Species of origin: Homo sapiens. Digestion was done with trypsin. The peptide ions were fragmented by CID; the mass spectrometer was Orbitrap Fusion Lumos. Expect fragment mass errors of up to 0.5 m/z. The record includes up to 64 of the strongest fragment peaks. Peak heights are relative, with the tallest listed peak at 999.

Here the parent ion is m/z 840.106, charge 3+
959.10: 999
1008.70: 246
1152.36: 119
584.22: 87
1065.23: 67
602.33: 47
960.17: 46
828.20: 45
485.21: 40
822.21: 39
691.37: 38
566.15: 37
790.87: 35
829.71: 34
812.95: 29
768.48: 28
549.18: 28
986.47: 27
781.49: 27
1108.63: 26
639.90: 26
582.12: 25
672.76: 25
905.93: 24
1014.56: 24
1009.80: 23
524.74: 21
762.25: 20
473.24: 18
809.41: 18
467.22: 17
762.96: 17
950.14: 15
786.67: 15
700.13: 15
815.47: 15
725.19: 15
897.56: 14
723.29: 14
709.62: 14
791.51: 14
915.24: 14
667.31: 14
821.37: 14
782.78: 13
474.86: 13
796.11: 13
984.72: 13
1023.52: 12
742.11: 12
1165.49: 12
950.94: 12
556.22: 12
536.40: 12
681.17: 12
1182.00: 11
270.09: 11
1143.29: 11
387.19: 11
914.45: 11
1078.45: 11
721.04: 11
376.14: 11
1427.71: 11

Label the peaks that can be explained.
- 485.21: b5-H2O
- 524.74: y5²⁺
- 582.12: y6²⁺
- 584.22: b6-H2O
- 602.33: b6
- 639.90: y13³⁺
- 672.76: y14³⁺
- 691.37: y4
- 768.48: y17³⁺
- 781.49: y10²⁺
- 959.10: y13²⁺
- 1008.70: y14²⁺
- 1065.23: y15²⁺
- 1108.63: y16²⁺
- 1152.36: y17²⁺

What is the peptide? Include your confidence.
1. SQSSIVPEEEQAANK[+229.1629]GEEK[+229.1629] (0.99)

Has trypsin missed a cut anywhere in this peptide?
It contains 1, located after K15.